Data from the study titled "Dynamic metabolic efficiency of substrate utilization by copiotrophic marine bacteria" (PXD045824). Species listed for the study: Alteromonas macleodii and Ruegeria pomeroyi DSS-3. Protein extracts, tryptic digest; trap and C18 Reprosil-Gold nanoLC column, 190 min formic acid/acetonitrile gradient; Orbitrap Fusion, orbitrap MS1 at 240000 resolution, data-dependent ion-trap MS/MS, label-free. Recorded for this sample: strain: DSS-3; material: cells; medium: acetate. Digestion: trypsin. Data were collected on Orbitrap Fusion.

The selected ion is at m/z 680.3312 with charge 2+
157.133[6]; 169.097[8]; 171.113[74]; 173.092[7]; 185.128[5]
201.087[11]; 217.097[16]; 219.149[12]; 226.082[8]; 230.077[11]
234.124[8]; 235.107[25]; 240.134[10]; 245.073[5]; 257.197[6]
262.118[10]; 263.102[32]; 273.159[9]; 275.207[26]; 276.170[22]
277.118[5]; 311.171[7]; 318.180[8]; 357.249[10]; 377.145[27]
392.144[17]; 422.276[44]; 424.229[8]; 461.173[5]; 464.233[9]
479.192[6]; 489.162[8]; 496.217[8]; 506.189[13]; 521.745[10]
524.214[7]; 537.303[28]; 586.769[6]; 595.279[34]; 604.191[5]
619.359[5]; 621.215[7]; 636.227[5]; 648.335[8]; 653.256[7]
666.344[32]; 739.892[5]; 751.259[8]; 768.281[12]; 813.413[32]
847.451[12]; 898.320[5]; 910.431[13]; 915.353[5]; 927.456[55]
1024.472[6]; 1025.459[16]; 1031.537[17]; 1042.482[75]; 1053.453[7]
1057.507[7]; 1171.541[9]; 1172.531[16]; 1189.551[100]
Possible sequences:
* AVFDNFEDFKK	0.99
Monoisotopic mass: 1358.6507 Da; Bonds covered: 8 of 10; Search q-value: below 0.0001; Source protein: TRAP transporter solute receptor, TAXI family (SPO2187, Q5LRE3); Position in protein: 286-296; Protein's organism: Ruegeria pomeroyi; Residues whose order the peaks leave open: A1-V2
Annotated peaks:
m/z 1189.55: y9
m/z 1042.48: y8
m/z 171.11: b2
m/z 927.46: y7
m/z 422.28: y3
m/z 595.28: y9^2+
m/z 666.34: y5
m/z 263.10: int FD
m/z 813.41: y6
m/z 537.30: y4
m/z 377.15: int FDN
m/z 275.21: y2
m/z 235.11: int FD-28
m/z 276.17: int FK
m/z 392.14: int FED
m/z 1025.46: y8-17
m/z 1172.53: y9-17
m/z 506.19: int DNFE
m/z 910.43: y7-17
m/z 230.08: int DN
m/z 521.75: y8^2+
m/z 262.12: int NF
m/z 1171.54: y9-18
m/z 464.23: y7^2+
m/z 648.34: y5-18
m/z 318.18: b3
m/z 234.12: int NF-28
m/z 524.21: int FDNF
m/z 257.20: y2-18
m/z 1024.47: y8-18
m/z 586.77: y9-17^2+
m/z 277.12: int FE